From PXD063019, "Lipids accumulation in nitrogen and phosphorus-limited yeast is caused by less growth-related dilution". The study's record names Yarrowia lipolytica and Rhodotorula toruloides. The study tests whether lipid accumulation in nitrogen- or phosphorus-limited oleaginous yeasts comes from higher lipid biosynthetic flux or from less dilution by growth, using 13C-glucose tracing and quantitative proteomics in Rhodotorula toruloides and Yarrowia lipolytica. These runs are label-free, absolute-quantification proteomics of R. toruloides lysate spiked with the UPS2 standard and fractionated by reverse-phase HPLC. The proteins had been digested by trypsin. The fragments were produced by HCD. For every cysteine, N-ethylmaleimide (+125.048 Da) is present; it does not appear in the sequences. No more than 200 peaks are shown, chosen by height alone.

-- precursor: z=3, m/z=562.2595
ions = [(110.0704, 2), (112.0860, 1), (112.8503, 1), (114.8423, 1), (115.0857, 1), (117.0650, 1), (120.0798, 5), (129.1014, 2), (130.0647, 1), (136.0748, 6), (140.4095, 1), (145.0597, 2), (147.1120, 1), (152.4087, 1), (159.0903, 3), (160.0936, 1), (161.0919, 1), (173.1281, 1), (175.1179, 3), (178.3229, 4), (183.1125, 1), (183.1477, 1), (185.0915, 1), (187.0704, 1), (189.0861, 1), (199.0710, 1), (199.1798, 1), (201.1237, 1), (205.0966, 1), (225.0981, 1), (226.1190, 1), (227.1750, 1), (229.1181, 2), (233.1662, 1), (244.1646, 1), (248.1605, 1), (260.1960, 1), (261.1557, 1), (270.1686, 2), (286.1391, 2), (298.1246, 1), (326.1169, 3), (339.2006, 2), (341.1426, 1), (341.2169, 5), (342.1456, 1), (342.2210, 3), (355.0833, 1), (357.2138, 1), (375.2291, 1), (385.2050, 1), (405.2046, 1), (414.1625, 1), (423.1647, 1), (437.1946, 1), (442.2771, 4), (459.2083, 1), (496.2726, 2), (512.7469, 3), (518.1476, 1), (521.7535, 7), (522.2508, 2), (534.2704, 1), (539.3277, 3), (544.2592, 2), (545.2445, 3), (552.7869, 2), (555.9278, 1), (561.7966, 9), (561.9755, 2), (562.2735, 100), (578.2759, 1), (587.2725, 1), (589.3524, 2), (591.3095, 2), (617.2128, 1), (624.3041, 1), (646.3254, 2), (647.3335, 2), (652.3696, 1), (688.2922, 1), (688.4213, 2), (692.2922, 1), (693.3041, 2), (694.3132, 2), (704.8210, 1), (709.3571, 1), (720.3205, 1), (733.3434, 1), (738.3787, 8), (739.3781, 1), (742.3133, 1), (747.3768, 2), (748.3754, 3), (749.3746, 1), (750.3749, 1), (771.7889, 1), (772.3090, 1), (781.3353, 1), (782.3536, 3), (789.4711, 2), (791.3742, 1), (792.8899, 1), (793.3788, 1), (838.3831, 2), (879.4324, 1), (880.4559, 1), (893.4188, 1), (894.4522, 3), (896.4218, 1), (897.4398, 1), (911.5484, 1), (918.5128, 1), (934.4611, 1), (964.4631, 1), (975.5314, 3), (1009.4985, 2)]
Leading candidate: SGADYVVESTGVFTTK with an aluminium ion in place of three protons (+23.958 Da) (unlocalised), 40%
Annotated peaks: 136.07 imm(Y), 120.08 imm(F), 129.10 y1-H2O, 145.06 b2, 496.27 y4, 147.11 y1, 355.08 b4, 652.37 y6, 617.21 b6, 518.15 b5, 117.07 a2, 248.16 y2